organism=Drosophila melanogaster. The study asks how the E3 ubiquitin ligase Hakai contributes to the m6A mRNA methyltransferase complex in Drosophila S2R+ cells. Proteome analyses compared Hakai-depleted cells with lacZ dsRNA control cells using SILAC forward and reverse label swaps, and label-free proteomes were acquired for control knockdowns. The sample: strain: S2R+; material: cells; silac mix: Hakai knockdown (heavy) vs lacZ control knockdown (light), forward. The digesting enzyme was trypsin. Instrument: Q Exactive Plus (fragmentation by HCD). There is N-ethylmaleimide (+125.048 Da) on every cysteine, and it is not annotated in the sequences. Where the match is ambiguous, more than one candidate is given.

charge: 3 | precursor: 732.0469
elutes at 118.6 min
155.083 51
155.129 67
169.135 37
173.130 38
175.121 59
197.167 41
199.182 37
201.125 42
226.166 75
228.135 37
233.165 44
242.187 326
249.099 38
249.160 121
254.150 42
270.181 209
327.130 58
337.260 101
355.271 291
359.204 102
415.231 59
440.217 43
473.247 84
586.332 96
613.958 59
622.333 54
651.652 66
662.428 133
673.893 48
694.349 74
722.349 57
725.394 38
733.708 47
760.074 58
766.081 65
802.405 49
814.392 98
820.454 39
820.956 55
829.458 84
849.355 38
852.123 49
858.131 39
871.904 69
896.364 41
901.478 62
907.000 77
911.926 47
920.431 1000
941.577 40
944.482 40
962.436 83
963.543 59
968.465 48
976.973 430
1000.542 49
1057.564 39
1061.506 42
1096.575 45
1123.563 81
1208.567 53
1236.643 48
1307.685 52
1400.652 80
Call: LKLPDNICDLDDKLNPSR
Match confidence: 0.99
Modified residues: only the fixed ones | Error: +4.1 ppm | Matched intensity: 60% | From protein: Rho GTPase-activating protein 68F (RhoGAP68F, Q9VTU3) | Position in protein: 230-247 | Order not fixed by the main ion series: N6-I7, C8-D9, D12-K13, P16-S17
Assigned peaks: 169.135 b3-H2O++ | 175.121 y1+ | 228.135 internal NI | 242.187 b2+ | 327.130 internal PDN | 337.260 b3-H2O+ | 355.271 b3+ | 359.204 y3+ | 415.231 y7++ | 440.217 internal LPDN | 473.247 y4+ | 586.332 y5+ | 613.958 y15+++ | 651.652 y16+++ | 694.349 y17+++ | 814.392 y13++ | 829.458 y7+ | 871.904 y14++ | 911.926 y15-NH3++ | 920.431 y15++ | 944.482 y8+ | 968.465 y16-NH3++ | 976.973 y16++ | 1057.564 y9+ | 1400.652 y11+